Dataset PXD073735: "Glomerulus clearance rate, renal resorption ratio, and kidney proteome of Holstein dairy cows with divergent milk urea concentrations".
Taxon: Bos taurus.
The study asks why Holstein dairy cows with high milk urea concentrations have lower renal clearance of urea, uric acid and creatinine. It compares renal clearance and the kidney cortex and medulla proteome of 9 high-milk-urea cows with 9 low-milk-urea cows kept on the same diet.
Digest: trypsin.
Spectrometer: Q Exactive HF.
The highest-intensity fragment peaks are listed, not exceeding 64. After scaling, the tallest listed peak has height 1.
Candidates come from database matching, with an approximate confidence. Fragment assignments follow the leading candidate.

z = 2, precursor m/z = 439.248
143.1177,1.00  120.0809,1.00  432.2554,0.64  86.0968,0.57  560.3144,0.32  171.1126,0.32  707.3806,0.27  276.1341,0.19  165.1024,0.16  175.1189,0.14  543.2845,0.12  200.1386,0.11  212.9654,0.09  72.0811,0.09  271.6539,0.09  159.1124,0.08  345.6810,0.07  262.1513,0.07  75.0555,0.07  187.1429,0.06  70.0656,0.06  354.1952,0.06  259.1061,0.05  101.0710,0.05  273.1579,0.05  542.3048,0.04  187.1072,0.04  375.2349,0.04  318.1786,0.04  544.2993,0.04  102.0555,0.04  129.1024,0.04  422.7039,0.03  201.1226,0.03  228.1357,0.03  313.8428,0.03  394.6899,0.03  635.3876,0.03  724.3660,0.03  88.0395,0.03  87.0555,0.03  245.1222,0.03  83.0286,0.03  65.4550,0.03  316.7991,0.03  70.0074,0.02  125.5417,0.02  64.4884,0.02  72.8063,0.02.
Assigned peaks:
175.1189  y(1)
262.1513  y(2)
375.2349  y(3)
432.2554  y(4)
560.3144  y(5)
707.3806  y(6)
354.1952  y(6)^2
171.1126  b(2)
318.1786  b(3)
245.1222  y(2)-NH3
542.3048  y(5)-H2O
543.2845  y(5)-NH3
271.6539  y(5)-H2O^2
345.6810  y(6)-NH3^2
143.1177  a(2)
201.1226  LS internal
276.1341  FQ internal
86.0968  imm L/I
101.0710  imm Q
120.0809  imm F
Possible peptides:
* GLFQGLSR (confident, 99%)
Mods: none | Elemental formula: C39H64N12O11 | Protein: Small ribosomal subunit protein uS5m (MRPS5, Q2KID9) | Residues: 348-355 | Taxon: Bos taurus | Precursor neutral mass: 876.481 Da | Residues the ladder does not order: G1-L2